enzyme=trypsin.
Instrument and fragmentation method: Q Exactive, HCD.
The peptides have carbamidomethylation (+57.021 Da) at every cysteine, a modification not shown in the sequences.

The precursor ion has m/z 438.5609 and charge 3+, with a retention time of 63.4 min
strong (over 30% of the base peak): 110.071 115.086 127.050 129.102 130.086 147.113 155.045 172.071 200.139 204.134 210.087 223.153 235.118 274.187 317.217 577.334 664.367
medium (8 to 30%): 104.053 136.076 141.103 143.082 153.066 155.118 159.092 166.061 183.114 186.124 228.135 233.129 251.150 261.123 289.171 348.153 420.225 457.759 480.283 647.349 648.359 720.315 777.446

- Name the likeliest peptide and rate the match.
  GNMPHISPYLGK
How sure: very high, 99%

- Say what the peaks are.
  104.053 imm M; 110.071 imm H; 129.102 y1-18; 130.086 y1-17; 136.076 imm Y; 147.113 y1; 155.045 b2-17; 172.071 b2; 186.124 y2-18; 204.134 y2; 223.153 internal HI-28; 233.129 internal PY-28; 235.118 internal PH; 251.150 internal HI; 261.123 internal PY; 289.171 y5^2; 317.217 y3; 348.153 internal SPY; 457.759 y8^2; 480.283 y4; 577.334 y5; 664.367 y6; 720.315 b7-17; 777.446 y7